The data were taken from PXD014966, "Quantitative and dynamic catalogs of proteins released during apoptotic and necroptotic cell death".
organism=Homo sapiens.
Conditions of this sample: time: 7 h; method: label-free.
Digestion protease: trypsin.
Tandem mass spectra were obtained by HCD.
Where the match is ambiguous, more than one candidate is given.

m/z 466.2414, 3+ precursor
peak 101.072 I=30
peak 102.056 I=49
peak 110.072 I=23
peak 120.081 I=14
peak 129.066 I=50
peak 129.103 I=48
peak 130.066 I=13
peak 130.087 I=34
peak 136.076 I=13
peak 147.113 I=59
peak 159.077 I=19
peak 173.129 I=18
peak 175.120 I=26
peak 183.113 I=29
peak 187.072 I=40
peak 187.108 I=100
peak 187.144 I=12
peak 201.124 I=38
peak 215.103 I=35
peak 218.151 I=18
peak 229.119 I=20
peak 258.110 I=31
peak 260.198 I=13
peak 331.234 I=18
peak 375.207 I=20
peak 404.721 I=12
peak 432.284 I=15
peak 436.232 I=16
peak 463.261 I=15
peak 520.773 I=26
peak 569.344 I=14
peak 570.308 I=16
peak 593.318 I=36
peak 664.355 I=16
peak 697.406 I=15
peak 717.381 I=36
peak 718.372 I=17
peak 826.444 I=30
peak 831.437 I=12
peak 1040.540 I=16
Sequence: AGEVDVEQHTLAK (prob. 0.99)
Formula: C59H97N17O22
Calculated monoisotopic mass: 1395.6994 Da
Explained intensity: 73%
Backbone bonds with an ion: 11 of 12
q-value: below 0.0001
Protein match: G2/mitotic-specific cyclin-B2 (CCNB2, O95067)
Species: Homo sapiens
Residues the ladder does not order: A1-G2
Fragment annotation:
y1	147.113
y2	218.151
y3	331.234
y4	432.284
y5	569.344
y6	697.406
y7	826.444
y8++	463.261
y9	1040.540
y9++	520.773
y10++	570.308
b2	129.066
b3	258.110
y1-H2O	129.103
y1-NH3	130.087
y2-NH3	201.124
y7-H2O++	404.721
a2	101.072
int. GE-CO	159.077
int. GE	187.072
int. VD-CO	187.108
int. VD	215.103
int. EV	229.119
imm(E)	102.056
imm(H)	110.072